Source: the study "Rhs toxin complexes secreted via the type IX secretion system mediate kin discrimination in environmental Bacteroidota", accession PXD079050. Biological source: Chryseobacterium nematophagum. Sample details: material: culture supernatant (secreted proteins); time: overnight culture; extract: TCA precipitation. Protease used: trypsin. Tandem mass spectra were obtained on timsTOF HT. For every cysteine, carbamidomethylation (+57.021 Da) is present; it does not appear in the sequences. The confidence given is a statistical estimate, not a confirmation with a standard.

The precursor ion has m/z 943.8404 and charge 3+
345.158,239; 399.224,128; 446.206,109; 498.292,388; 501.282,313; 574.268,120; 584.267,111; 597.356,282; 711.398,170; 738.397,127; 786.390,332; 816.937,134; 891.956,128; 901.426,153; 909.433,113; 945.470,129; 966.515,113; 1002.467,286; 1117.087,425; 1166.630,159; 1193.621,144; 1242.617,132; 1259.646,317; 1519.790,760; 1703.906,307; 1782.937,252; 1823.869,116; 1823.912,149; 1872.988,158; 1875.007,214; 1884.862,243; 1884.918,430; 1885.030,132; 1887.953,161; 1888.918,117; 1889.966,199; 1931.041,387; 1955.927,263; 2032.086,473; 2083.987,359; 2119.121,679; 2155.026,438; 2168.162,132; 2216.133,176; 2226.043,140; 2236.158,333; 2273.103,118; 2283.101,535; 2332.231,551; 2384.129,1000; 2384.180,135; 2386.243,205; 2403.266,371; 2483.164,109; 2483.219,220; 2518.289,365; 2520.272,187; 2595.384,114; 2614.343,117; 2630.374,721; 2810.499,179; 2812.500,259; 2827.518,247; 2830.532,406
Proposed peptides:
#1 VVLDAVNSTGGIAIPM(ox)LLDKLGCETVK (confidence 0.90)
Modifications: oxidation on M16; Chemical formula: C123H213N31O40S2; Calculated mass: 2828.5028 Da; Precursor mass error: -1.2 ppm; Cleavages seen: 10 of 26; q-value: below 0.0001; From protein: Phosphoglucosamine mutase (glmM, A0A3M7TDI4); Location: 185-211
Fragment ions: int VLDA = 399.224; b5 = 498.292; b6 = 597.356; b7 = 711.398; y14++ = 816.937; y21++ = 1117.087; y22++ = 1166.630; y23-NH3++ = 1193.621; y24++ = 1259.646; y13 = 1519.790; y15 = 1703.906; y18 = 1931.041; y19 = 2032.086; y20 = 2119.121; y21-NH3 = 2216.133; y22 = 2332.231; y23-NH3 = 2386.243; y23 = 2403.266; y24 = 2518.289; y25-NH3 = 2614.343